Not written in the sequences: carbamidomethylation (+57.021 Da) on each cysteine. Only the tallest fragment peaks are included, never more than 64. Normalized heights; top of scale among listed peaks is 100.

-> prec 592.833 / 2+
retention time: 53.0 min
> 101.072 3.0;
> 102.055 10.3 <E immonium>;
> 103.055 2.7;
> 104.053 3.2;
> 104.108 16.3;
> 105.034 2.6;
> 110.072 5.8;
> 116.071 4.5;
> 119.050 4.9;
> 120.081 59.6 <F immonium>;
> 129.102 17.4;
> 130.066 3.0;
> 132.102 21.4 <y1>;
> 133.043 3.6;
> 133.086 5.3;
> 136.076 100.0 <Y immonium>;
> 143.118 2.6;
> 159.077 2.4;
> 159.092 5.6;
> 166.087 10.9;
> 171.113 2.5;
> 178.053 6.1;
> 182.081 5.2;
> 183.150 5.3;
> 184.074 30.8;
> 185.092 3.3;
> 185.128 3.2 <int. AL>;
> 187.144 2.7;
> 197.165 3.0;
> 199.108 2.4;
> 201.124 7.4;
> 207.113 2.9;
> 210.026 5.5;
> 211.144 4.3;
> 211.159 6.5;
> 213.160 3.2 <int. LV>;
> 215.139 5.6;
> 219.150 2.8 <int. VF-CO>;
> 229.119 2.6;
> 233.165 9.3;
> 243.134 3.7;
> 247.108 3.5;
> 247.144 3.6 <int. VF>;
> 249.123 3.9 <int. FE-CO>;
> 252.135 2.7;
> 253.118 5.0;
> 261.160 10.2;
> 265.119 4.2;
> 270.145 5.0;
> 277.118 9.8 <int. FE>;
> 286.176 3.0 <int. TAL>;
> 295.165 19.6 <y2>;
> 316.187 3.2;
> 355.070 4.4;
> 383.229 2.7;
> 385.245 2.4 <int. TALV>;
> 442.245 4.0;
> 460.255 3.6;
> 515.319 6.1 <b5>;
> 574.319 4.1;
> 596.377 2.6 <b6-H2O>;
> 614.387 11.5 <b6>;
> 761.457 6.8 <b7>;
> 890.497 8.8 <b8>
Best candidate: KTTALVFEYL
Confidence: 0.99
Modifications: none | Molecular formula: C57H89N11O16 | Calculated mass: 1183.6489 Da | Share of listed intensity explained: 52% | Precursor neutral mass: 1183.651 Da | Residues whose order the peaks leave open: K1-L5

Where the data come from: The specimen is from Macrostomum lignano. The sample: strain: DV1; material: tail tissue; extract: deglycosylated. Cleavage enzyme: Lys-N. MS2 spectra: HCD, acquired on Q Exactive.